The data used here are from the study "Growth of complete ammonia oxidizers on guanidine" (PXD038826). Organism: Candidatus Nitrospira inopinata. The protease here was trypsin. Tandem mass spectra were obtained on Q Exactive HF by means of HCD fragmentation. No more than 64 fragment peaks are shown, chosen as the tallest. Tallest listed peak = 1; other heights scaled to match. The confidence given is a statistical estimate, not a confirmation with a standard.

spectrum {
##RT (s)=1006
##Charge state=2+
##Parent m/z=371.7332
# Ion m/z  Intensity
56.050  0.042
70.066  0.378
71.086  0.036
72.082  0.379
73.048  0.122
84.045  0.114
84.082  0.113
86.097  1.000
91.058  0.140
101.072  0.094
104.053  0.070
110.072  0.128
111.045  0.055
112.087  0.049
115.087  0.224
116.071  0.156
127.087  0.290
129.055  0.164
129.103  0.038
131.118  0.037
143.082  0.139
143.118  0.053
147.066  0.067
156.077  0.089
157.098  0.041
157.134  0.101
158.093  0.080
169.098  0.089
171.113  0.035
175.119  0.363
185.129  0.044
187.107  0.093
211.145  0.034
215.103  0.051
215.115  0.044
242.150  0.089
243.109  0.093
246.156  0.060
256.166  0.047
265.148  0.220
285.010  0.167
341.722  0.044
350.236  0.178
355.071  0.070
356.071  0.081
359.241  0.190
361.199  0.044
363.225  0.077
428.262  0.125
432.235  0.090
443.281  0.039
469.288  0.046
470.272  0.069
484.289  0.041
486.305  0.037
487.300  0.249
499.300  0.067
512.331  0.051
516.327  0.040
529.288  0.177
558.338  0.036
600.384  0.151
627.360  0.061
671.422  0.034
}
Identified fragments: 175.12 -> y1 +R; 246.16 -> y2 +A; 359.24 -> y3 +L; 487.30 -> y4 +Q; 600.38 -> y5 +L; 671.42 -> y6 +A; 143.08 -> b2 +AA; 256.17 -> b3 +L; 158.09 -> y1-NH3; 469.29 -> y4-H2O; 470.27 -> y4-NH3; 115.09 -> a2; 84.05 -> immonium Q-NH3; 86.10 -> immonium L/I; 101.07 -> immonium Q; 112.09 -> immonium R-NH3
Peptide: AALQLAR [0.99]
Modified residues: none | Molecular formula: C32H59N11O9 | Intensity explained: 38% | Organism: Candidatus Nitrospira | Observed mass: 741.452 Da